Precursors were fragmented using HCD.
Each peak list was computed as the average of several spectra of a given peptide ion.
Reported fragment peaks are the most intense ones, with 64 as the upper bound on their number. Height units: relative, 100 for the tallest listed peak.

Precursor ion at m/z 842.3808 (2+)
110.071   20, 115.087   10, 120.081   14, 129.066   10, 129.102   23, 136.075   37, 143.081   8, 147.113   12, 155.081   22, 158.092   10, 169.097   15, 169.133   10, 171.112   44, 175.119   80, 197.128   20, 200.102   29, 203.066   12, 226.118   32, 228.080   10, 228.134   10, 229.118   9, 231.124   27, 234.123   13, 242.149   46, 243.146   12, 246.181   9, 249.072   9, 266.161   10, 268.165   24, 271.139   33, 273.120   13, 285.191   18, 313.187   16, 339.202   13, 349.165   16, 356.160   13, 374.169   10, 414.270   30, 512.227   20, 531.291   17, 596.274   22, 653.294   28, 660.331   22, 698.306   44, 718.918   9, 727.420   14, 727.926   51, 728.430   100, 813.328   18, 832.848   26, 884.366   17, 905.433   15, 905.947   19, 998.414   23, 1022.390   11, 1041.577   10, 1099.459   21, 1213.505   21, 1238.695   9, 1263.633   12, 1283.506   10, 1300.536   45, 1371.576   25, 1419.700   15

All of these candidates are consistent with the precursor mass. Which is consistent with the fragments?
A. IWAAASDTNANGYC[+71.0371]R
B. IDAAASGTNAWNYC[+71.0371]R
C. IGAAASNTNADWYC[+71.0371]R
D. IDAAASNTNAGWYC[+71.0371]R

Which one? C, IGAAASNTNADWYC[+71.0371]R.

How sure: confident, 99%
Annotation: 136.075 is imm. Y; 158.092 is y1-NH3; 171.112 is b2; 175.119 is y1; 200.102 is int(GAA); 242.149 is b3; 271.139 is int(GAAA); 273.120 is int(ASN); 285.191 is a4; 313.187 is b4; 349.165 is y2; 374.169 is int(ASNT); 512.227 is y3; 698.306 is y4; 813.328 is y5; 884.366 is y6; 998.414 is y7; 1099.459 is y8; 1213.505 is y9; 1283.506 is y10-NH3; 1300.536 is y10; 1371.576 is y11